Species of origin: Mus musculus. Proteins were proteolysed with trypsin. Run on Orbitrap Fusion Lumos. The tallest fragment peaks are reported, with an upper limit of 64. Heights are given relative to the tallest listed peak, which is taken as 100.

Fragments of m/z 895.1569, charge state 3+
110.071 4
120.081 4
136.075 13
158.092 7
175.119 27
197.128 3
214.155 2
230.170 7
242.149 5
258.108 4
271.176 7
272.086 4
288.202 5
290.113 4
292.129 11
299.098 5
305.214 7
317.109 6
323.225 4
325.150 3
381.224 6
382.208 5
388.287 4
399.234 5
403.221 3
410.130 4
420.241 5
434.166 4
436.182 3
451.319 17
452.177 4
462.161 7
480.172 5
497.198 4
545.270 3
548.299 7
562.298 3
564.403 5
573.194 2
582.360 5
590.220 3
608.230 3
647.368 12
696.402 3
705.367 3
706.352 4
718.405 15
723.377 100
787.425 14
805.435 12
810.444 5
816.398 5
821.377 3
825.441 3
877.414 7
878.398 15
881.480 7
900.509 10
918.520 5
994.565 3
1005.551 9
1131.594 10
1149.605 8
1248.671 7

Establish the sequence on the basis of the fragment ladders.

The precursor ion (m/z 895.1569, charge 3+) has a neutral mass of 2682.449 Da.

With water plus a proton (19.018) as the starting point, the y ladder from the C-terminus reads:
y1 451.319: +432.301 = K(+304.21)
y2 582.360: +131.041 = M
y3 696.402: +114.042 = N
y4 810.444: +114.042 = N
y5 881.480: +71.036 = A
y6 994.565: +113.085 = L/I
Mass difference, last y ion to MH+: 1688.89 = a gap, not read here

The b-ion series, read from the N-terminus, with a start of 1.007 (one proton):
b1 420.241: +419.234 = D with the terminal +304.21
b2 548.299: +128.058 = Q
b3 647.368: +99.069 = V
b4 718.405: +71.037 = A
b5 805.435: +87.030 = S
b6 918.520: +113.085 = L/I
b7 1005.551: +87.031 = S
b9 1149.605: +144.054 = a gap that may be G + S (this step gives no order)
b10 1248.671: +99.066 = V

Across the two ladders, b 1248.671 to the complement of y 994.565: 441.23 = a gap, not read here

What the steps support is [TMTpro]-DQVASLS(144.054 Da)V(441.23 Da)LANNMK[TMTpro]; they leave the rest open. Read L as L or I.

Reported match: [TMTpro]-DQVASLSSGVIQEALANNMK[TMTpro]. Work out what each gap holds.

SG weighs 144.053, for the gap of 144.054.
IQEA weighs 441.222, for the gap of 441.23.
The whole peptide comes to 2682.451 Da, against 2682.449 measured.

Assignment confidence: 0.99
Labelled peaks: tag ion at 305.214, b1 at 420.241, y1 at 451.319, b2 at 548.299, y2 at 582.360, b3 at 647.368, y3 at 696.402, b4 at 718.405, b5-H2O at 787.425, b5 at 805.435, y4 at 810.444, y5 at 881.480, b6-H2O at 900.509, b6 at 918.520, y6 at 994.565, b7 at 1005.551, b9-H2O at 1131.594, b9 at 1149.605, b10 at 1248.671